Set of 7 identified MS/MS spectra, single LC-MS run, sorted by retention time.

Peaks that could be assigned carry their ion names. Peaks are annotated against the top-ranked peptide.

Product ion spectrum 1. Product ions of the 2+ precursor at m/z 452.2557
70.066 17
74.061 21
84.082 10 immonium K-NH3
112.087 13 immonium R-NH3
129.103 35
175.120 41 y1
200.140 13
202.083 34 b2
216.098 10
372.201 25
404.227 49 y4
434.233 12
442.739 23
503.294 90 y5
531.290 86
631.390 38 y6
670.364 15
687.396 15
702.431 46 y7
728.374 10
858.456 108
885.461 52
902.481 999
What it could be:
1. SNAKVAASR (high)

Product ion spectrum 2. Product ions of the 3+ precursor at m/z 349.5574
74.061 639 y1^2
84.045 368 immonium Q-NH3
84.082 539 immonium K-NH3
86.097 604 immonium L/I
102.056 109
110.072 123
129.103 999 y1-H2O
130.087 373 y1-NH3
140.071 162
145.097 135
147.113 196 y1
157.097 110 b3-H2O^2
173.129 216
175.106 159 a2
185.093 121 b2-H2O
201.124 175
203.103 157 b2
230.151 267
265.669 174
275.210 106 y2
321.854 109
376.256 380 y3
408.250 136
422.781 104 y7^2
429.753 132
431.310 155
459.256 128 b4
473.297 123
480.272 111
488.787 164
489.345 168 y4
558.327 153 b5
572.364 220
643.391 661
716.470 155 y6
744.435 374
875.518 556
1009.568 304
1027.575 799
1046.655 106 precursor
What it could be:
1. TTKQVITKK (high)

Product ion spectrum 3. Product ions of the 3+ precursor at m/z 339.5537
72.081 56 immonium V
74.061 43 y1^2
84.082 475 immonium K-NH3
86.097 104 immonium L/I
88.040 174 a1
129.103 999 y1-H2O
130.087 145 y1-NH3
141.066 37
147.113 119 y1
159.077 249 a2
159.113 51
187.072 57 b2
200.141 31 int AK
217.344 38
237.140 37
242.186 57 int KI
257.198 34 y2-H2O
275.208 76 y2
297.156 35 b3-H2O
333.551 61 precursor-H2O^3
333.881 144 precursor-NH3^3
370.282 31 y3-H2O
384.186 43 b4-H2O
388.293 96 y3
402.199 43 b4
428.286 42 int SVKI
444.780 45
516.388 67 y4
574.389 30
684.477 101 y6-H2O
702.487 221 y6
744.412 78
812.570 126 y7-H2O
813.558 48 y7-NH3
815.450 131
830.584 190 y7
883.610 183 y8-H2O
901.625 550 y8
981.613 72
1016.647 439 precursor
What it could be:
1. DAKSVKIKK (high)

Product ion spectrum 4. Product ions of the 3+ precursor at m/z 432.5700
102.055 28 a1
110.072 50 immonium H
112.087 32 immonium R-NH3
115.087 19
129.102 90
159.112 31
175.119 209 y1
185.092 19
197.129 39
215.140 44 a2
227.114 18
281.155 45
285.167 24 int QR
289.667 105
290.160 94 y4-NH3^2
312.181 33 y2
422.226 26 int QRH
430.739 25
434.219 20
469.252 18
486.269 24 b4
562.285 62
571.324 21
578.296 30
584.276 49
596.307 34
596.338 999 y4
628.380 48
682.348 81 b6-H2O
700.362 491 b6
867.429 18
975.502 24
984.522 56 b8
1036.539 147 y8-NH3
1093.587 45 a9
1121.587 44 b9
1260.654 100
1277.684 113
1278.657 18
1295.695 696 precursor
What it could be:
1. ELSRVDQRHR (fairly high)

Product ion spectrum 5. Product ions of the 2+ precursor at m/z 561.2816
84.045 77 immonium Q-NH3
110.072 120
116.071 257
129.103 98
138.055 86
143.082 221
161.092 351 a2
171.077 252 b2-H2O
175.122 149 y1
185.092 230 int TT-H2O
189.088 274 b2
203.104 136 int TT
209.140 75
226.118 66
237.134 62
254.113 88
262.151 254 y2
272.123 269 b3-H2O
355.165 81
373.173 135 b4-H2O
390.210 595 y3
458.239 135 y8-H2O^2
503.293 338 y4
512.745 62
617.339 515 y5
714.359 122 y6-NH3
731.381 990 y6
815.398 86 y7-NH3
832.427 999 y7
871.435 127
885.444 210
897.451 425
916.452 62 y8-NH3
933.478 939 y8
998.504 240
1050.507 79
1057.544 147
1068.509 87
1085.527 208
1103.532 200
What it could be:
1. STTTNNIQSR (high)

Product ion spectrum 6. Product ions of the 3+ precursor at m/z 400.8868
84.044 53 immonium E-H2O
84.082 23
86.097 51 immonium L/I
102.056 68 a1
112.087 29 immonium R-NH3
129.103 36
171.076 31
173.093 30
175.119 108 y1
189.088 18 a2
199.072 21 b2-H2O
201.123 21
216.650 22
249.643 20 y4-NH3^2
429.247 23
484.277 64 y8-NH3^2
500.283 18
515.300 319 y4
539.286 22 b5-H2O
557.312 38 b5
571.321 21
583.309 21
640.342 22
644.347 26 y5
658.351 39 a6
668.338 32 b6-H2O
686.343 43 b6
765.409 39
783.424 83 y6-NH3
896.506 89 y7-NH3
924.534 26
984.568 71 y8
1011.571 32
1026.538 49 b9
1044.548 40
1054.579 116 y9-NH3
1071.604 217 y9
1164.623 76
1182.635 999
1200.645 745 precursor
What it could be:
1. ESALREPSRR (high)

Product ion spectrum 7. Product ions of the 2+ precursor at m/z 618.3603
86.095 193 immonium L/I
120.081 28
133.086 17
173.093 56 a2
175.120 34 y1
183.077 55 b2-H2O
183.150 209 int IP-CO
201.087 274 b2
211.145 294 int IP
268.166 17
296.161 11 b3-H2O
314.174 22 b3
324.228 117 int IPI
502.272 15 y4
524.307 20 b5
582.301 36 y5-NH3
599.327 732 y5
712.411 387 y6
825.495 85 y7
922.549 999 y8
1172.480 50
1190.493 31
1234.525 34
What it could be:
1. EAIPILPAQQR (high)

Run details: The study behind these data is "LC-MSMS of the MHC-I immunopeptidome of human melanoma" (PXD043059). Species: Homo sapiens. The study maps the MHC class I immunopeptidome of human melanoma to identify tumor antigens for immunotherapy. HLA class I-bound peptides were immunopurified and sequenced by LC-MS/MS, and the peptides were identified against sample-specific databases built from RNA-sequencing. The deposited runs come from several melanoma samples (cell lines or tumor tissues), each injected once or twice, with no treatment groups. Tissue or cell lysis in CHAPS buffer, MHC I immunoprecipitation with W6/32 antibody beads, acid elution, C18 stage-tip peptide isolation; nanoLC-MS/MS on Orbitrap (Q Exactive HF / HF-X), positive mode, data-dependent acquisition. The sample: extract: MHC class I immunoprecipitated peptides. A protease was not used on the sample before the peptides were measured.